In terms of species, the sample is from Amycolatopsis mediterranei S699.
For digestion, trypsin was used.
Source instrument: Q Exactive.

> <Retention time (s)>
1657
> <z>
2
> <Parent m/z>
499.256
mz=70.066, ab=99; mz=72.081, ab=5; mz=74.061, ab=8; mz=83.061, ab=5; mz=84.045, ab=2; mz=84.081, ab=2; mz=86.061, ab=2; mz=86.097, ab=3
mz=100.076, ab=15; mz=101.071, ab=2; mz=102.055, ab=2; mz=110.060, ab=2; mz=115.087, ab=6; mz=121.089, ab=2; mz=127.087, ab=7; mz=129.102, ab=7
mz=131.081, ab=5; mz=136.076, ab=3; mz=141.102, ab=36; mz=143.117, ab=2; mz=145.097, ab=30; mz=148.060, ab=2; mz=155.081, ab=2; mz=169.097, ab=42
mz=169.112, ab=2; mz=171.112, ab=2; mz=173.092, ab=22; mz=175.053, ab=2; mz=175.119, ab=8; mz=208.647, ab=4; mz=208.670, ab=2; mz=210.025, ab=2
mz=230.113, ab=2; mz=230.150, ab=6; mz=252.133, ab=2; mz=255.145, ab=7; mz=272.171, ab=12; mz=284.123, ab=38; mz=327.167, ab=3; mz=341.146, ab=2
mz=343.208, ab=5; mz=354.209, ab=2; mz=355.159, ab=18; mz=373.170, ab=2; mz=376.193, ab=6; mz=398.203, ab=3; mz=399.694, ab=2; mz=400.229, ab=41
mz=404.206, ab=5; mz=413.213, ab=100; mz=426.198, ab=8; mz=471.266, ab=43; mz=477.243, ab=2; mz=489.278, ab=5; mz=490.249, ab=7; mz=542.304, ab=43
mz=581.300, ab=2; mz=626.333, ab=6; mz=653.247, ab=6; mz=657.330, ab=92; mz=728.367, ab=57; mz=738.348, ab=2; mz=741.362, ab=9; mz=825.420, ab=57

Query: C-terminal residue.
Arginine, R.

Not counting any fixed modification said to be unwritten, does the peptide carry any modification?
No, nothing to report.

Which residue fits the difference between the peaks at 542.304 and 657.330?
It works out to 115.026, which fits aspartate (D) (residue mass 115.027).

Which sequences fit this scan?
ATPADAAGAPR (prob. 99%)

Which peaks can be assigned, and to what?
Imm-P at 70.066 | Imm-T at 74.061 | PA-28 internal at 141.102 | a2 at 145.097 | b2-18 at 155.081 | PA internal at 169.097 | b2 at 173.092 | y1 at 175.119 | b3-18 at 252.133 | y2-17 at 255.145 | y2 at 272.171 | PAD internal at 284.123 | y3 at 343.208 | PADA internal at 355.159 | y4 at 400.229 | y9-18^2 at 404.206 | y9^2 at 413.213 | PADAA internal at 426.198 | y5 at 471.266 | precursor-18^2 at 490.249 | y6 at 542.304 | y7 at 657.330 | y8 at 728.367 | y9 at 825.420

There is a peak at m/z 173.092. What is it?
Ion b2 is the peak at m/z 173.092: the first 2 residues (AT), charge 1+.

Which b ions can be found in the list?
b2.